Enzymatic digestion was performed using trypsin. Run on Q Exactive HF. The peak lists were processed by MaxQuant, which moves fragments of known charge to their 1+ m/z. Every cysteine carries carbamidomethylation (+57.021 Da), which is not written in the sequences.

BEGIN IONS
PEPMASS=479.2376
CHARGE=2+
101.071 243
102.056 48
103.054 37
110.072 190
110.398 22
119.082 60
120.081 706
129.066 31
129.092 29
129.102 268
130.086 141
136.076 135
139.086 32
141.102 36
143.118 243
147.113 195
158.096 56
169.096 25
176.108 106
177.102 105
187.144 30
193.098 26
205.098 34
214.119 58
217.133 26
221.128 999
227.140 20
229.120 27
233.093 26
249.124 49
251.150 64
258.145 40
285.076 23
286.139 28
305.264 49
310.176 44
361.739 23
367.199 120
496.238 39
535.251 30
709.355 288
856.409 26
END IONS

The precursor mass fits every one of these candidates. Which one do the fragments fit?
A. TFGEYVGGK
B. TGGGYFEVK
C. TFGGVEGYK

The answer is C, TFGGVEGYK. Tally of matched b and y ions: 4 for A, 2 for B and 7 for C.

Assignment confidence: 99%
Peak assignments: 102.056 -> imm E | 120.081 -> imm F | 129.102 -> y(1)-H2O | 130.086 -> y(1)-NH3 | 136.076 -> imm Y | 147.113 -> y(1) | 177.102 -> int FG-CO | 205.098 -> int FG | 214.119 -> int GGV | 221.128 -> a(2) | 229.120 -> int VE | 249.124 -> b(2) | 286.139 -> int GVE | 310.176 -> y(2) | 367.199 -> y(3) | 496.238 -> y(4) | 709.355 -> y(7) | 856.409 -> y(8)